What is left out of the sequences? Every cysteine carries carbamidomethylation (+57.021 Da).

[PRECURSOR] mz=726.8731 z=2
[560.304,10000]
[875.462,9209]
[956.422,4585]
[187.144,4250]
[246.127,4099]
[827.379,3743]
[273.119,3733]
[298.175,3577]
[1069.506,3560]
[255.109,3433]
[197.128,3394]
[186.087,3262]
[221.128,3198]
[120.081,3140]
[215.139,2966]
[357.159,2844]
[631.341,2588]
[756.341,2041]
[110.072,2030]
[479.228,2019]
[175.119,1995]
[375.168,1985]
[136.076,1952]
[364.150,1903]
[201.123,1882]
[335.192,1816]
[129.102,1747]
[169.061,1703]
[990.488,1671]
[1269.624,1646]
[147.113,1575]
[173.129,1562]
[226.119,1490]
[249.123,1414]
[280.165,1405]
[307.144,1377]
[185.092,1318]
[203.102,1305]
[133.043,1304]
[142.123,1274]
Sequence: ITTFDPFAPQTSK
Match confidence: 0.99
Modified residues: none
Molecular formula: C67H101N15O21
Order taken from the database: I1-T2, T3-D5, P6-F7, T11-S12
Explained peaks: 120.081 imm F; 129.102 y1-H2O; 147.113 y1; 185.092 internal-TT-H2O; 187.144 a2; 197.128 b2-H2O; 203.102 internal-TT; 215.139 b2; 221.128 internal-TF-CO; 226.119 internal-PQ; 249.123 internal-TF; 298.175 b3-H2O; 335.192 y3; 364.150 internal-TFD; 560.304 y5; 631.341 y6; 875.462 y8; 990.488 b9

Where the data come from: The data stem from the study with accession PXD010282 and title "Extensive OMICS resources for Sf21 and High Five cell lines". Species listed for the study: Spodoptera frugiperda and Trichoplusia ni. The sample: strain: Sf21; material: cells; extract: tryptic peptides, high pH reversed-phase prefractionated; method: MaxQuant Andromeda peak list, HCD FTMS. Digestion enzyme: trypsin. The software merged each recognised isotope cluster into one peak at charge 1.